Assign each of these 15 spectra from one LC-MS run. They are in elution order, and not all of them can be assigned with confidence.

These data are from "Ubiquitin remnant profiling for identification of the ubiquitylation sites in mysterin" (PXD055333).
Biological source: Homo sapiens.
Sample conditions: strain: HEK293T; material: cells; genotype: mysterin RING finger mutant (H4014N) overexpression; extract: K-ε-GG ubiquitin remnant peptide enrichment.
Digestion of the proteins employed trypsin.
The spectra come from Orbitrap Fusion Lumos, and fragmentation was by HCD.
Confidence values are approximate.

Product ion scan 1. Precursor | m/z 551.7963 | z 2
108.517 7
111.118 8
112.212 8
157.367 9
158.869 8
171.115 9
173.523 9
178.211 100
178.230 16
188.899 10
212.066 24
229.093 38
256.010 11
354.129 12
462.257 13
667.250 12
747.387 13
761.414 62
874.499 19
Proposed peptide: NNIGK[GG]DLSK [0.85]
Precursor error: +0.2 ppm
Neutral mass: 1101.578 Da
Annotated peaks: 212.066 [b2-17], 229.093 [b2], 462.257 [y4], 761.414 [y6], 874.499 [y7]

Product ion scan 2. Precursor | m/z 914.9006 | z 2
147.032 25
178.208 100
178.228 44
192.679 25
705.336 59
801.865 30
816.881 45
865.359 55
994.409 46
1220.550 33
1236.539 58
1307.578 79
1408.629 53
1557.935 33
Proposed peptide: GSFETAK[GG]EC[Carbamidomethyl]GQMQNK [0.90]
Precursor error: -0.7 ppm
Neutral mass: 1827.787 Da
Annotated peaks: 705.336 [y6], 865.359 [y7], 994.409 [y8], 1236.539 [y9], 1307.578 [y10], 1408.629 [y11]

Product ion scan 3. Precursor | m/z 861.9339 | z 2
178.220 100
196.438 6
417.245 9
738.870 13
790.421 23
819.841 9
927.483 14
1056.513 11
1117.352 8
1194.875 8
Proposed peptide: FVYKEEHPFEK[GG]R [0.90]
Precursor error: +0.4 ppm
Neutral mass: 1721.853 Da
Annotated peaks: 738.870 [y10(2+)], 790.421 [y5], 927.483 [y6], 1056.513 [y7]

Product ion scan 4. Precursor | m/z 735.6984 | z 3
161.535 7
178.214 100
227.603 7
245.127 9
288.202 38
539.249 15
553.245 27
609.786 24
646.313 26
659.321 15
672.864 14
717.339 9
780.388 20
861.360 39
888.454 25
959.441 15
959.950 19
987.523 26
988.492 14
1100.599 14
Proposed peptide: GHDEREHPFLVK[GG]GGEDLR [0.90]
Precursor error: +0.5 ppm
Neutral mass: 2204.073 Da
Annotated peaks: 245.127 [int(PF)], 288.202 [y2], 553.245 [b9(2+)], 609.786 [b10(2+)], 646.313 [y6], 659.321 [b11(2+)], 672.864 [y11(2+)], 780.388 [b12(2+)], 861.360 [b7], 888.454 [y7], 959.441 [b16(2+)], 959.950 [b16(2+) iso1], 987.523 [y8], 1100.599 [y9]

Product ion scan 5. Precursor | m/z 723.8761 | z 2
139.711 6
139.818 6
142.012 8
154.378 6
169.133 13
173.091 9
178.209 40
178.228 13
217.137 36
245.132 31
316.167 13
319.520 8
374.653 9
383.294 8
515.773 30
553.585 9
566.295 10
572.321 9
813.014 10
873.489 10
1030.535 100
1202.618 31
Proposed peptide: IMATPEQVGK[GG]MK [0.70]; or IMATPEQVGKMK[GG] [0.20]
Localization is not certain.
Neutral mass: 1445.738 Da
Annotated peaks for the first candidate: 173.091 [int(AT)], 217.137 [a2], 245.132 [b2], 316.167 [b3], 515.773 [y8(2+)], 566.295 [y9(2+)], 1030.535 [y8], 1202.618 [y10]

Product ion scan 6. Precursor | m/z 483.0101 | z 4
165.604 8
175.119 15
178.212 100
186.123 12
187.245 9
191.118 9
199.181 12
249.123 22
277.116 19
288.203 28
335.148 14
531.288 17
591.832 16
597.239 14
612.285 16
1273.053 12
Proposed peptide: FEEGVGKPAK[GG]QLQDLR [0.85]
Precursor error: -0.1 ppm
Neutral mass: 1928.011 Da
Annotated peaks: 175.119 [y1], 249.123 [a2], 277.116 [b2], 288.203 [y2], 531.288 [y4], 591.832 [y9(2+)]

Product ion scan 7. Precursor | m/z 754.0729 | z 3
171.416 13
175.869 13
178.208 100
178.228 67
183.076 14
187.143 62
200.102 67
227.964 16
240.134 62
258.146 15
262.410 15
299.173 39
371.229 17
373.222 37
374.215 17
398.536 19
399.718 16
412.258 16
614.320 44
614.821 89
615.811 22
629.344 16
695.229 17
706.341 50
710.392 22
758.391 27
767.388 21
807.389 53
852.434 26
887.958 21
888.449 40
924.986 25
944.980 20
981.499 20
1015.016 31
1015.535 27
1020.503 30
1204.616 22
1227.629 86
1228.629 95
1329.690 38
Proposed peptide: AQVLMLTGK[GG]ALNVTPDYSPK [0.90]
Precursor error: +1.6 ppm
Neutral mass: 2259.197 Da
Annotated peaks: 183.076 [b2-17], 200.102 [b2], 299.173 [b3], 412.258 [b4], 706.341 [y6], 807.389 [y7], 888.449 [y8-18], 924.986 [y16(2+)], 1020.503 [y9], 1204.616 [y11]

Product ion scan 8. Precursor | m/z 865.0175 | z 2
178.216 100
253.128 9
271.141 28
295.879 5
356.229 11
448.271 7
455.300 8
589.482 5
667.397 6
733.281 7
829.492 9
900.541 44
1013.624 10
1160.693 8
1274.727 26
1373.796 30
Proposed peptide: LK[GG]VNFLPEIITLSK [0.90]
Precursor error: +1.1 ppm
Neutral mass: 1728.020 Da
Annotated peaks: 356.229 [b2], 448.271 [y4], 455.300 [b3], 829.492 [b6], 900.541 [y8], 1013.624 [y9], 1160.693 [y10], 1274.727 [y11], 1373.796 [y12]

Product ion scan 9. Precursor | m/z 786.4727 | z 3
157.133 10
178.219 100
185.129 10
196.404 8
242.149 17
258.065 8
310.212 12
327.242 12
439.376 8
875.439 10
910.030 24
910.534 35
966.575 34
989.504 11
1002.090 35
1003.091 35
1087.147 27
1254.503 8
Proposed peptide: ALGLAISLDRPHTVLTVIQAIR [0.60]
Neutral mass: 2356.396 Da
Annotated peaks: 157.133 [a2], 185.129 [b2], 242.149 [b3], 910.030 [y16(2+)], 910.534 [y16(2+) iso1], 966.575 [y17(2+)], 1002.090 [y18(2+)], 1087.147 [y20(2+)]

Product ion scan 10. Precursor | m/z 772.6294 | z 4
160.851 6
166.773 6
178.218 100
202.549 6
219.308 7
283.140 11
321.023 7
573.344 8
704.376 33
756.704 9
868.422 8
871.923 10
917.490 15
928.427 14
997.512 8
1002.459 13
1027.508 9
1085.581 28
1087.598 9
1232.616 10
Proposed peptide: GHNC[Carbamidomethyl]PK[GG]PVLNFYEANFPANVMDVIAR [0.60]
Neutral mass: 3086.488 Da
Annotated peaks: 283.140 [int(PAN)], 573.344 [y5], 704.376 [y6], 917.490 [y8], 928.427 [b15(2+)], 1085.581 [y10]

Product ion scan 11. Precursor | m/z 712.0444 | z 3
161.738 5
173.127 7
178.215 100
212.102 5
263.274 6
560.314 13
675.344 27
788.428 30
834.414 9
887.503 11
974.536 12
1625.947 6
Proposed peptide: SSSILK[GG]GMELSVLDSLNAR [0.90]
Precursor error: +0.7 ppm
Neutral mass: 2133.111 Da
Annotated peaks: 560.314 [y5], 675.344 [y6], 788.428 [y7], 887.503 [y8], 974.536 [y9]

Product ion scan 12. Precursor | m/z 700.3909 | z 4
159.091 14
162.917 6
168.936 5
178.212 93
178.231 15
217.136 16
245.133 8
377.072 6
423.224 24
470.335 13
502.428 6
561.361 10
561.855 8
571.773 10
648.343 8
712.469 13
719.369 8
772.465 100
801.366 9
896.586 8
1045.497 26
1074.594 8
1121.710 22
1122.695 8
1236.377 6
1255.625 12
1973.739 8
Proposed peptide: MIWWANKDPLPPLDPQAIK[GG]PILK [0.90]
Precursor error: -0.3 ppm
Neutral mass: 2797.534 Da
Annotated peaks: 159.091 [immonium W], 217.136 [a2], 245.133 [b2], 423.224 [int(DPLP)], 470.335 [y4], 561.361 [y9(2+)], 571.773 [b9(2+)], 712.469 [y5], 772.465 [y13(2+)], 896.586 [y7], 1045.497 [b8], 1121.710 [y9], 1255.625 [b10]

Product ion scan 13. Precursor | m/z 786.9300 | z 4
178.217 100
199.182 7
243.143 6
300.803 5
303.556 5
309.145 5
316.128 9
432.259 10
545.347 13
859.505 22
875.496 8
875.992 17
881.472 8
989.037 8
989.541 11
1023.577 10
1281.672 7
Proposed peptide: ILNK[GG]PVGLKDLESIDPEFYNSLIWVK [0.40]; or ILNKPVGLK[GG]DLESIDPEFYNSLIWVK [0.20]
Localization is not certain.
Neutral mass: 3143.691 Da
Annotated peaks for the first candidate: 199.182 [a2], 432.259 [y3], 545.347 [y4], 859.505 [y7], 875.496 [b15(2+)], 875.992 [b15(2+) iso1], 1281.672 [y22(2+)]

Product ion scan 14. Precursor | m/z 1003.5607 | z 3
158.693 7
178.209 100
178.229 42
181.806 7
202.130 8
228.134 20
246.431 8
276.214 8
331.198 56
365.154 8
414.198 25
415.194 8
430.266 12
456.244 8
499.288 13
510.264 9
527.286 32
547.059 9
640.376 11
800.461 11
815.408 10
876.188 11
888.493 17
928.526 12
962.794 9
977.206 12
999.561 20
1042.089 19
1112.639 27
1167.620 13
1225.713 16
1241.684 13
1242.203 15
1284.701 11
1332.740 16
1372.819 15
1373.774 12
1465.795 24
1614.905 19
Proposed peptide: ADLNIILSSPEQLELFLLAQQK[GG]VPSK [0.90]
Precursor error: +0.3 ppm
Neutral mass: 3007.660 Da
Annotated peaks: 228.134 [int(LN)], 331.198 [y3], 414.198 [b4], 430.266 [y4], 456.244 [y7-17(2+)], 499.288 [a5], 510.264 [b5-17], 527.286 [b5], 640.376 [b6], 800.461 [y6], 928.526 [y7], 999.561 [y8], 1112.639 [y9], 1225.713 [y10], 1241.684 [y21(2+)], 1372.819 [y11], 1614.905 [y13]

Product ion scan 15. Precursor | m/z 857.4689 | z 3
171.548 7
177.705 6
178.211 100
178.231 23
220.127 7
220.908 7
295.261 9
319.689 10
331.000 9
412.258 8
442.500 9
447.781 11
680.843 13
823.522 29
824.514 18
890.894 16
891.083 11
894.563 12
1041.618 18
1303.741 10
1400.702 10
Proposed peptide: GLPFQANAQDIINFFAPLK[GG]PVR [0.60]
Neutral mass: 2569.385 Da
Annotated peaks: 412.258 [y6(2+)], 447.781 [y7(2+)], 823.522 [y6], 894.563 [y7], 1041.618 [y8]